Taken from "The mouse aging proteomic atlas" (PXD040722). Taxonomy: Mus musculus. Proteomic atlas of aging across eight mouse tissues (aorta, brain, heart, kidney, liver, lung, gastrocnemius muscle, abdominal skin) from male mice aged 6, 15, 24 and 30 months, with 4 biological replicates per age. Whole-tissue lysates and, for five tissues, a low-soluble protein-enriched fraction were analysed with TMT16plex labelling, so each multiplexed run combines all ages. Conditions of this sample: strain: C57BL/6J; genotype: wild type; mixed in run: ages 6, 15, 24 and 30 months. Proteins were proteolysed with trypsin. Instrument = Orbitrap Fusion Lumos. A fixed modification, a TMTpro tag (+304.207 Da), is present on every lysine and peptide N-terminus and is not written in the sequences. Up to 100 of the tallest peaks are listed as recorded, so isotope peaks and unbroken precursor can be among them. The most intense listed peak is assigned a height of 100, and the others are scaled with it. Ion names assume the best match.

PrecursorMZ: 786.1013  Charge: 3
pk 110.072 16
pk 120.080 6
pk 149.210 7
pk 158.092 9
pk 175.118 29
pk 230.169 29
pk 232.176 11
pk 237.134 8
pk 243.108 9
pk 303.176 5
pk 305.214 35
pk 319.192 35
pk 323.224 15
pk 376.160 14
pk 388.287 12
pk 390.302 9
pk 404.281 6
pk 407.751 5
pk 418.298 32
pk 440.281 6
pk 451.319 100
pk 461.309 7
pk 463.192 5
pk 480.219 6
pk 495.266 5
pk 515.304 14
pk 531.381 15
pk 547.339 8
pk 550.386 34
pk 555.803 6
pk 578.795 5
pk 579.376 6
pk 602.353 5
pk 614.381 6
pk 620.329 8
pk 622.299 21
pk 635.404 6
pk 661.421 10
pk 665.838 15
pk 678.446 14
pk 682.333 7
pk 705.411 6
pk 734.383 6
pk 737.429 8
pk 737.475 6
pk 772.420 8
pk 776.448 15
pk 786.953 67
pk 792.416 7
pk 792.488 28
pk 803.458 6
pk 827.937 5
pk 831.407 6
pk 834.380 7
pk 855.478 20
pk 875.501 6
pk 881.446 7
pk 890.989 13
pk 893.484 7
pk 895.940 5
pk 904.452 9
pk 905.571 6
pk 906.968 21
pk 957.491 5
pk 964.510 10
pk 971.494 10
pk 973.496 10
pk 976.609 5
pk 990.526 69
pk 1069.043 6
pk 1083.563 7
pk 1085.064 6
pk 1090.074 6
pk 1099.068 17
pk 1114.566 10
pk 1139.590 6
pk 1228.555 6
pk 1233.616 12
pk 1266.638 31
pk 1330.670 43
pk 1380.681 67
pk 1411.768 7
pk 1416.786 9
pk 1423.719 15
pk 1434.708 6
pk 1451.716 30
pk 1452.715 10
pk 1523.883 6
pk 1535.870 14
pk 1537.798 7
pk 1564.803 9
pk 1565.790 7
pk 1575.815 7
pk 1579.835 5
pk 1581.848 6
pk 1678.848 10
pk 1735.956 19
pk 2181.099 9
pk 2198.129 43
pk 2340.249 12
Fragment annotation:
120.080 → immonium F
305.214 → cleaved tag
451.319 → y1+
550.386 → y2+
602.353 → b3-NH3+
661.421 → y3-NH3+
678.446 → y3+
682.333 → b9-NH3++
792.488 → y4+
831.407 → b12-NH3++
875.501 → b5+
904.452 → y13-NH3++
905.571 → y5+
973.496 → b6-NH3+
976.609 → y6+
990.526 → b6+
1266.638 → b8+
1380.681 → b9+
1423.719 → a10+
1451.716 → b10+
1452.715 → b10+ M+1
1564.803 → b11+
1678.848 → b12+
Match: RASQQDFENALNQVK (99%)
Formula: C89[13C]14H168N26[15N]4O32
Theoretical neutral mass: 2355.2792 Da
Precursor error: +1.2 ppm
Bonds covered: 9 of 14
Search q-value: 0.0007
From protein: Enoyl-CoA delta isomerase 2 (Eci2, Q9WUR2)
Protein positions: 35-49
Species: Mus musculus
Neutral mass: 2355.282 Da
Stretches of unproven order: R1-Q5, F7-E8